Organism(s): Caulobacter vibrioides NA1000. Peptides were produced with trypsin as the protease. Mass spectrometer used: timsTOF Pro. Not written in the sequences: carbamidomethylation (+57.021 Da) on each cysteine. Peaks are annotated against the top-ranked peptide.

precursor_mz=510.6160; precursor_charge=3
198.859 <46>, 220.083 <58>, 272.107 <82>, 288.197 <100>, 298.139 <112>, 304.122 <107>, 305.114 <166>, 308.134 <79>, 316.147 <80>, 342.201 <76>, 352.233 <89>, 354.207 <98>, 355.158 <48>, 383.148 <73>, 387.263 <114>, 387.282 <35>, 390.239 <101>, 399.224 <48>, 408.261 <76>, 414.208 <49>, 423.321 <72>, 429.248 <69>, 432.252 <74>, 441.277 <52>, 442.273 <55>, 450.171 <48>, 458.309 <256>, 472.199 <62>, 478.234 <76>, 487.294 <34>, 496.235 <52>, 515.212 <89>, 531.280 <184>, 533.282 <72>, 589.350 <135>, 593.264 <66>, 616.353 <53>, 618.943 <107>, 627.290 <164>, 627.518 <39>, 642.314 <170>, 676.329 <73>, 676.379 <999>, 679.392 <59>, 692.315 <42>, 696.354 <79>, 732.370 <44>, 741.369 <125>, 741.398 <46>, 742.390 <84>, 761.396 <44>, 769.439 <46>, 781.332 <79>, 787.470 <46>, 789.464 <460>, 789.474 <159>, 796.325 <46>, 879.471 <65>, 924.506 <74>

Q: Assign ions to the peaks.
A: {"458.309": "y4", "589.350": "y5 +M", "676.379": "y6 +S", "789.464": "y7 +I", "342.201": "b3 +LLD", "399.224": "b4 +G", "642.314": "b6 +DQ", "741.369": "b7 +V", "441.277": "y4-17", "496.235": "b5-18"}

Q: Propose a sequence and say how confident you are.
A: LLDGDQVISMAVLR
Match probability: 99%